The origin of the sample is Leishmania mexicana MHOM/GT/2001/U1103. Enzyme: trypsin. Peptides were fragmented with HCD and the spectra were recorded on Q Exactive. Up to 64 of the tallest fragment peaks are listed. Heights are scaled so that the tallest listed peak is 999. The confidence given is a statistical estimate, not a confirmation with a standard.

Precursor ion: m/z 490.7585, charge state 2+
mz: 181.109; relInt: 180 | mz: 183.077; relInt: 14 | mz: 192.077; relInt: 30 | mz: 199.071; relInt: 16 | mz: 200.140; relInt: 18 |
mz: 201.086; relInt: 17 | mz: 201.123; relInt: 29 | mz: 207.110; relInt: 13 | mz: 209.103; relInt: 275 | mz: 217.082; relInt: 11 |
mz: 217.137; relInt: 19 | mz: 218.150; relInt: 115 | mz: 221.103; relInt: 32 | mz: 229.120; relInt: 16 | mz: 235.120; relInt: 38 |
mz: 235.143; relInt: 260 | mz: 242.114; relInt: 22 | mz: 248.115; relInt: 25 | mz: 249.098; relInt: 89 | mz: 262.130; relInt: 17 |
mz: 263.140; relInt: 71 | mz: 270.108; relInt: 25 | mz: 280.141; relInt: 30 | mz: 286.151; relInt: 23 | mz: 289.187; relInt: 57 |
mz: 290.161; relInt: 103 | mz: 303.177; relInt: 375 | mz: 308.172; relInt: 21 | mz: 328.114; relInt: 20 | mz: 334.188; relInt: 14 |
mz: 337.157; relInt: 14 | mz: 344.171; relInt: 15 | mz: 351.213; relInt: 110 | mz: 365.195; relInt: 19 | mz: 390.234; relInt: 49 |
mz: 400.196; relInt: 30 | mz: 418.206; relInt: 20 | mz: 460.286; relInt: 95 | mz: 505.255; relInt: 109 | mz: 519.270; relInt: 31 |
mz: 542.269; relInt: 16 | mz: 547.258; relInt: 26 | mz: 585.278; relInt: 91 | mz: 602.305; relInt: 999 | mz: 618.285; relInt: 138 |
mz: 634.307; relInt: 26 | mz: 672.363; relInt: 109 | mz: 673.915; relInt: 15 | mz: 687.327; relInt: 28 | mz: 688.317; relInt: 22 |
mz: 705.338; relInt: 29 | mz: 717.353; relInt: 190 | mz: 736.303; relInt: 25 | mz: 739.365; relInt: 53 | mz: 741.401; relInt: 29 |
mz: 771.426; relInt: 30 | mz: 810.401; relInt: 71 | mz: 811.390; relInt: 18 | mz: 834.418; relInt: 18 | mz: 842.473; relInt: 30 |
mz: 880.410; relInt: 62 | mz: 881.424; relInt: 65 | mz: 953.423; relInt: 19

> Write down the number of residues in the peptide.
Residue count: 9.

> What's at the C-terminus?
It is arginine (R).

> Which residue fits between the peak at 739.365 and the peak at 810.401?
The distance between the peaks is 71.036, which fits the residue mass of alanine (A), 71.037.

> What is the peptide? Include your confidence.
VAAHPGSWR
How sure: firm
Not ruled out: none close

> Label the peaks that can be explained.
242.114 [int. PGS] | 280.141 [int. AAH] | 344.171 [y2-NH3] | 505.255 [y4] | 585.278 [y5-NH3] | 602.305 [y5] | 739.365 [y6] | 810.401 [y7]
Probable co-eluting peptide: VYVEADQR (2+), giving 263.140 [b2] | 303.177 [y2] | 418.206 [y3] | 618.285 [y5] | 717.353 [y6] | 880.410 [y7]